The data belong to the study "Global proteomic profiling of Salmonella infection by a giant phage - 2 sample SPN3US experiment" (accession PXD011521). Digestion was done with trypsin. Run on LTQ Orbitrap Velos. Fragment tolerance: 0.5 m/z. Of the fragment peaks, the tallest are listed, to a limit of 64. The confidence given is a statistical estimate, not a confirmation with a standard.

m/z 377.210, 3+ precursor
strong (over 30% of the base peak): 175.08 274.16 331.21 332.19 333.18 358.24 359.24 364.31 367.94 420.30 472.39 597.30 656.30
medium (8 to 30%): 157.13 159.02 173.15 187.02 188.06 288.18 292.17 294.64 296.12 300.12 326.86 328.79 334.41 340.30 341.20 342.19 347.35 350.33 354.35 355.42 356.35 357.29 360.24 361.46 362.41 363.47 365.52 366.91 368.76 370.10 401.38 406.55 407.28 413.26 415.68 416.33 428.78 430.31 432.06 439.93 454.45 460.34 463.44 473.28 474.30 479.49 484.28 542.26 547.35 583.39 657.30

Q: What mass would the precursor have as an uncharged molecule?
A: 1128.608 Da; that is (m/z − 1.00728) times 3.

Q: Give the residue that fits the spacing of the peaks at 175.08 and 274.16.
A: The gap is 99.08, which matches valine (V), residue mass 99.07.

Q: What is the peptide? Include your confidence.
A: DALLENVTVR [99%]

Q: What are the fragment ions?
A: a2 159.02 | y1 175.08 | b2 187.02 | y2 274.16 | y5 2+ 294.64 | b3 300.12 | b6 2+ 328.79 | y6 2+ 359.24 | b4 413.26 | y7 2+ 415.68 | b8 2+ 428.78 | y8 2+ 472.39 | y4 474.30 | b5 542.26 | b6 656.30 | b6 iso1 657.30

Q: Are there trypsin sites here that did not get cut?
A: Zero missed sites.

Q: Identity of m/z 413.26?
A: Ion b4 is the peak at m/z 413.26: the first 4 residues (DALL), charge 1+.

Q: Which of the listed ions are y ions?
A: y1, y2, y4, y5, y6, y7 and y8.